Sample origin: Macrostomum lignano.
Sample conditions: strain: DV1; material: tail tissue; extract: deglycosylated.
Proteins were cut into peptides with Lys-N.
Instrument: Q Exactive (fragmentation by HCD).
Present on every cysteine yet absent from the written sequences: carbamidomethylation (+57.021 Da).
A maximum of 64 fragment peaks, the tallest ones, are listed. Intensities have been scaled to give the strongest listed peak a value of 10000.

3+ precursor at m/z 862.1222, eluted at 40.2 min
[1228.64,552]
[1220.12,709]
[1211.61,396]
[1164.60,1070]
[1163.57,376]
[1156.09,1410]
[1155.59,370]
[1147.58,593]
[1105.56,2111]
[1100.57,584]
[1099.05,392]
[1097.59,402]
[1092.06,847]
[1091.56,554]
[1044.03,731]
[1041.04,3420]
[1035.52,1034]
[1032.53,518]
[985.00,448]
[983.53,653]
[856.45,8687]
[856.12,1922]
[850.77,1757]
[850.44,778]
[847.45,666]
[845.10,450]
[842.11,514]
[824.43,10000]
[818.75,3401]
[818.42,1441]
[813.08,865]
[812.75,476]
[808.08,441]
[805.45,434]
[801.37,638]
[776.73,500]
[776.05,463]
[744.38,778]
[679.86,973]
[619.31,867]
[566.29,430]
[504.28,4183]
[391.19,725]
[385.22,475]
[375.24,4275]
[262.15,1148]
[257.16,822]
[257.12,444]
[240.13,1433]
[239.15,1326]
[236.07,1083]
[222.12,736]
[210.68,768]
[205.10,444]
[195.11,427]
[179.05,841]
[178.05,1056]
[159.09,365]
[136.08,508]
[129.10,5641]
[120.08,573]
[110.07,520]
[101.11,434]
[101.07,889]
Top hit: KQQLTQQLEEARRNLEDESRL
Estimated confidence: 99%
Other possibilities: none
Modifications: none; Calculated monoisotopic mass: 2583.3365 Da; Error: +3.2 ppm; Explained intensity: 54%; Backbone bonds with an ion: 11 of 20; Order not fixed by the main ion series: T5-E9, A11-R12, N14-E16, S19-L21
Marked peaks:
[1228.64,552] "y20++"
[1220.12,709] "y20-NH3++"
[1211.61,396] "?"
[1164.60,1070] "y19++"
[1163.57,376] "?"
[1156.09,1410] "y19-NH3++"
[1155.59,370] "y19-H2O++"
[1147.58,593] "?"
[1105.56,2111] "b18++"
[1100.57,584] "y18++"
[1099.05,392] "?"
[1097.59,402] "b9"
[1092.06,847] "y18-NH3++"
[1091.56,554] "y18-H2O++"
[1044.03,731] "y17++"
[1041.04,3420] "b17++"
[1035.52,1034] "y17-NH3++"
[1032.53,518] "b17-NH3++"
[985.00,448] "y16-NH3++"
[983.53,653] "b16++"
[856.45,8687] "precursor-NH3+++"
[856.12,1922] "precursor-H2O+++"
[850.77,1757] "?"
[850.44,778] "?"
[847.45,666] "?"
[845.10,450] "?"
[842.11,514] "?"
[824.43,10000] "?"
[818.75,3401] "?"
[818.42,1441] "?"
[813.08,865] "?"
[812.75,476] "?"
[808.08,441] "?"
[805.45,434] "b13++"
[801.37,638] "?"
[776.73,500] "y19+++"
[776.05,463] "?"
[744.38,778] "y12++"
[679.86,973] "y11++"
[619.31,867] "y5"
[566.29,430] "y9++"
[504.28,4183] "y4"
[391.19,725] "?"
[385.22,475] "b3"
[375.24,4275] "y3"
[262.15,1148] "?"
[257.16,822] "b2"
[257.12,444] "QQ internal"
[240.13,1433] "b2-NH3"
[239.15,1326] "b2-H2O"
[236.07,1083] "?"
[222.12,736] "?"
[210.68,768] "?"
[205.10,444] "?"
[195.11,427] "?"
[179.05,841] "?"
[178.05,1056] "?"
[159.09,365] "?"
[136.08,508] "?"
[129.10,5641] "?"
[120.08,573] "?"
[110.07,520] "?"
[101.11,434] "a1"
[101.07,889] "immonium Q"